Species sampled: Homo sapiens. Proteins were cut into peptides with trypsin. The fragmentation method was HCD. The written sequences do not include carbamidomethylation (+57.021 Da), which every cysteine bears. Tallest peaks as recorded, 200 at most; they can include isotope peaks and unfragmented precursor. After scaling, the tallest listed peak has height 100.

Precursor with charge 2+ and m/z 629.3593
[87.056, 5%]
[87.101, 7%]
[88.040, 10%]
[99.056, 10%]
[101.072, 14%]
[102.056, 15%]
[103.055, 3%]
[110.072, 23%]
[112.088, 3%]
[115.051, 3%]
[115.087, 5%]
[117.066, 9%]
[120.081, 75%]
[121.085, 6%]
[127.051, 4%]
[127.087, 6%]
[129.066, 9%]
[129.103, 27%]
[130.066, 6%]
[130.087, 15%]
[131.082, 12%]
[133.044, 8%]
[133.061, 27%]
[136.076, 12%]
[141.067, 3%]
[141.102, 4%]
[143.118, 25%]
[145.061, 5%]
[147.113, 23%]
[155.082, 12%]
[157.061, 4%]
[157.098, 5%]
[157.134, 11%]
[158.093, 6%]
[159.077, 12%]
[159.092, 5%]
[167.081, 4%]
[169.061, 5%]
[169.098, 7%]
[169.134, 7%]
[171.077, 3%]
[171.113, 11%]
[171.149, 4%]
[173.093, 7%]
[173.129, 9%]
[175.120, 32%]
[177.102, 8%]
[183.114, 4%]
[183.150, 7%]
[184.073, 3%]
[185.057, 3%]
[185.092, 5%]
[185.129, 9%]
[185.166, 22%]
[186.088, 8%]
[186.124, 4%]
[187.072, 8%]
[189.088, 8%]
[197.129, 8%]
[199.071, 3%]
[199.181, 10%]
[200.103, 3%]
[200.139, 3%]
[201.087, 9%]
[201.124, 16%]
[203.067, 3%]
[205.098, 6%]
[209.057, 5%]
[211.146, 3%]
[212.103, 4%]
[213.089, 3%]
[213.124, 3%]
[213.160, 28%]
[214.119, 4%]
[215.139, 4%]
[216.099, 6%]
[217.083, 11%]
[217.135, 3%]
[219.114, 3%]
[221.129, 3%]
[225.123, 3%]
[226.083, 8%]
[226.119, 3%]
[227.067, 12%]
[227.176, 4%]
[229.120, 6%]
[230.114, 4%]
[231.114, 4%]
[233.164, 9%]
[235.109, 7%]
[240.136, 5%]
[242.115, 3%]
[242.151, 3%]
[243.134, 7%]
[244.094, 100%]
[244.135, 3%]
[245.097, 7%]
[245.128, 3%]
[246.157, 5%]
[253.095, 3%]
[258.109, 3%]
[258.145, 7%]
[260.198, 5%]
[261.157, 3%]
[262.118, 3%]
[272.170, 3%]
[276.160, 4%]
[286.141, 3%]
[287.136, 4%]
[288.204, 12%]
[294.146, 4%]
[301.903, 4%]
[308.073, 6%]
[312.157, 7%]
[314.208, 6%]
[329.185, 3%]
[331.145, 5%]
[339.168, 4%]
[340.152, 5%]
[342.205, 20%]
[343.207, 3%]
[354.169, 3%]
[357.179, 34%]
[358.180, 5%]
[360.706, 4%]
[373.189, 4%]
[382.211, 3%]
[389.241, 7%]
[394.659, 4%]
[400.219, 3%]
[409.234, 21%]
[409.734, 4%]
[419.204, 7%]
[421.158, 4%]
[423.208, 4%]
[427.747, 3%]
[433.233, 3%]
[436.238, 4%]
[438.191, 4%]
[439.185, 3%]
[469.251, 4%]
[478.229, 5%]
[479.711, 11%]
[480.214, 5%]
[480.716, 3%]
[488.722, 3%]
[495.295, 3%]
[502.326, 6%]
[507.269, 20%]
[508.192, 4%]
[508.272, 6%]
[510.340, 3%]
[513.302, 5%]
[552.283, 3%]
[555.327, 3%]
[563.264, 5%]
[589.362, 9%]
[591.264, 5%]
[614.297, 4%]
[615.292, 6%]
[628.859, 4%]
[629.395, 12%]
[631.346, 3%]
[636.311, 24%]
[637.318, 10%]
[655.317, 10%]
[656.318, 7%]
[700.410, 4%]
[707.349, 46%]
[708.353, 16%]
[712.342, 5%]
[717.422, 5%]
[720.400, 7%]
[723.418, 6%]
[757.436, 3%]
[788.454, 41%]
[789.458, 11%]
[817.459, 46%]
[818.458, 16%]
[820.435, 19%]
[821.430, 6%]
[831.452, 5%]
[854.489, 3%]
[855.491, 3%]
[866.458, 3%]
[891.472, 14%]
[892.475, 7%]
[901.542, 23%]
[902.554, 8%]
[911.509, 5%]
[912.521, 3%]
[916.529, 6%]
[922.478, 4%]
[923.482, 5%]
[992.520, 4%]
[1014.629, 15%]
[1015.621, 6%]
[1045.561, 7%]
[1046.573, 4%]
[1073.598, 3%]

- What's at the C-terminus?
  That is lysine (K).

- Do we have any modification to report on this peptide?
  None.

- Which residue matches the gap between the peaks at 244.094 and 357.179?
  The interval measures 113.085 and matches leucine or isoleucine (L/I), residue mass 113.084.

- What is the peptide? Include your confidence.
  DQLIAQSLLEK
Certainty: confident, 99%
Alternatives: none

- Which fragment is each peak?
  88.040 a1, 101.072 Q immonium, 102.056 E immonium, 129.103 y1-H2O, 130.087 y1-NH3, 147.113 y1, 216.099 a2, 226.083 b2-H2O, 227.067 b2-NH3, 244.094 b2, 245.097 b2 13C, 258.145 y2-H2O, 276.160 y2, 287.136 internal AQS, 314.208 internal SLL, 329.185 a3, 339.168 b3-H2O, 340.152 b3-NH3, 357.179 b3, 358.180 b3 13C, 389.241 y3, 400.219 internal IAQS, 502.326 y4, 589.362 y5, 717.422 y6, 788.454 y7, 789.458 y7 13C, 901.542 y8, 1014.629 y9